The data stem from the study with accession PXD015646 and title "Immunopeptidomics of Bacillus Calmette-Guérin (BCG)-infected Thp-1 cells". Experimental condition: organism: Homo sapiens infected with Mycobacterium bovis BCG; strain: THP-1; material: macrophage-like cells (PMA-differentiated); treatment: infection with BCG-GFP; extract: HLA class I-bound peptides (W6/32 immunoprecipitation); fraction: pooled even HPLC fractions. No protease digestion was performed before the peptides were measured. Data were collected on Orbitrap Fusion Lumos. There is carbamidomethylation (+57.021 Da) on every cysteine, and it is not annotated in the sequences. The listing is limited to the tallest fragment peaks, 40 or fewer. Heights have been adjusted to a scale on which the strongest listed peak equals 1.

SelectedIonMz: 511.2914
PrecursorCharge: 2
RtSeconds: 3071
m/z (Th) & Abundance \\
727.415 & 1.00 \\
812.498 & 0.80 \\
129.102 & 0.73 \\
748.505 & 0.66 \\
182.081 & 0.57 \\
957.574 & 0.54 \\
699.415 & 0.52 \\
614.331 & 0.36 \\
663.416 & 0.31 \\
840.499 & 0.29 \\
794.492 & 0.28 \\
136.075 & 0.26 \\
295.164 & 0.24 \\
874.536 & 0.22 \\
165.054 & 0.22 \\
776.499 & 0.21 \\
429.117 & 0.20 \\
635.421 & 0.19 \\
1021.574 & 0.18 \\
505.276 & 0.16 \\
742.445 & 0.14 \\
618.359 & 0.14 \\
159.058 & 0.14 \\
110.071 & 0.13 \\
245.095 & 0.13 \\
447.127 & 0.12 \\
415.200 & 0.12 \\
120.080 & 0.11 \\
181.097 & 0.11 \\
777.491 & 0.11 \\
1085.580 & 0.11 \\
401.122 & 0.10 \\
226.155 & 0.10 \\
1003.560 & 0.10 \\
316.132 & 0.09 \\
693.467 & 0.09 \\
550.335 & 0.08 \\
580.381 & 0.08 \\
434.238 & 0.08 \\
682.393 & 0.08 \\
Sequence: M(+15.99)PAVKAIIY
Est. probability: 0.99
Not ruled out: -
Modifications: oxidation on M1 | Elemental formula: C48H80N10O12S | Precursor mass error: +0.4 ppm | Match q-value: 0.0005 | Neutral mass: 1020.568 Da | Residues whose order the peaks leave open: K5-A6
Interpreted peaks: [(727.415, "b7"), (182.081, "y1"), (699.415, "a7"), (614.331, "b6"), (663.416, "b7-CH4SO"), (840.499, "b8"), (136.075, "imm(Y)"), (295.164, "y2"), (874.536, "y8"), (776.499, "b8-CH4SO"), (1021.574, "p"), (245.095, "b2"), (415.200, "b4"), (181.097, "b2-CH4SO"), (777.491, "y7"), (316.132, "b3"), (550.335, "b6-CH4SO"), (580.381, "internal-PAVKAI")]